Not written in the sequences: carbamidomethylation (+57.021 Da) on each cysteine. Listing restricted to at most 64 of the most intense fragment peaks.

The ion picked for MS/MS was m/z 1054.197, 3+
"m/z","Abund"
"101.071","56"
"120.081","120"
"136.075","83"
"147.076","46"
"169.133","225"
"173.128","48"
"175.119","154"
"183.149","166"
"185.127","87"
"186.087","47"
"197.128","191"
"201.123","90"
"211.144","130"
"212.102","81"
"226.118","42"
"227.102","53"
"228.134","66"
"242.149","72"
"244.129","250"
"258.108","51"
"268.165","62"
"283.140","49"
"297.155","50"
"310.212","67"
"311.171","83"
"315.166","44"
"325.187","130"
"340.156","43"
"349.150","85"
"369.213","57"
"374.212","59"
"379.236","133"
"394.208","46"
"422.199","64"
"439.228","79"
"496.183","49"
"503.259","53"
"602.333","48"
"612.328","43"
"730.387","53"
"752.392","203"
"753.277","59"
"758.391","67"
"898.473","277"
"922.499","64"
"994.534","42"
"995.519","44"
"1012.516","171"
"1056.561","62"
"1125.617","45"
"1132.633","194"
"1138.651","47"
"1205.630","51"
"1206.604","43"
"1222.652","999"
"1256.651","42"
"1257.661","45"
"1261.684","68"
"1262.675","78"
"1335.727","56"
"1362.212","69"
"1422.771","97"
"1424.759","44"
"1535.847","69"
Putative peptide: NAYM(+15.99)EQSFQSLNPVLSLPINPAQVEQAR (confidence 99%)
Molecular formula: C138H218N38O45S | Theoretical neutral mass: 3159.5659 Da | Matched intensity: 65% | Protein: Xylosyltransferase 1 (XYLT1, Q86Y38) | Residues: 865-892 | Organism: Homo sapiens | Neutral mass: 3159.569 Da | Stretches of unproven order: N1-A2, E5-Q6, S7-V14, P21-A22, Q26-A27
Matched peaks: 1222.652: y11+, 898.473: y8+, 169.133: int(PV-CO), 197.128: int(PV), 1012.516: y9+, 183.149: int(LP-CO), 175.119: y1+, 211.144: int(LP), 325.187: int(LNP), 120.081: imm. F, 1422.771: y13+, 201.123: int(SL), 349.150: b3+, 311.171: int(NPV), 136.075: imm. Y, 212.102: int(NP), 1535.847: y14+, 310.212: int(PVL), 228.134: int(LN), 374.212: y3+, 753.277: b6+, 1335.727: y12+, 101.071: imm. Q, 503.259: y4+, 730.387: y6+, 1205.630: y11-NH3+, 258.108: int(EQ), 297.155: int(PAQ), 283.140: int(NPA), 496.183: b4+, 173.128: int(SL-CO), 602.333: y5+, 186.087: b2+, 1125.617: y10+, 315.166: int(SLN)

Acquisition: The sample was prepared from Homo sapiens. Experimental condition: material: breast tumour tissue (FFPE) spiked with super-SILAC mix. For digestion, trypsin was used. The fragments were produced by HCD.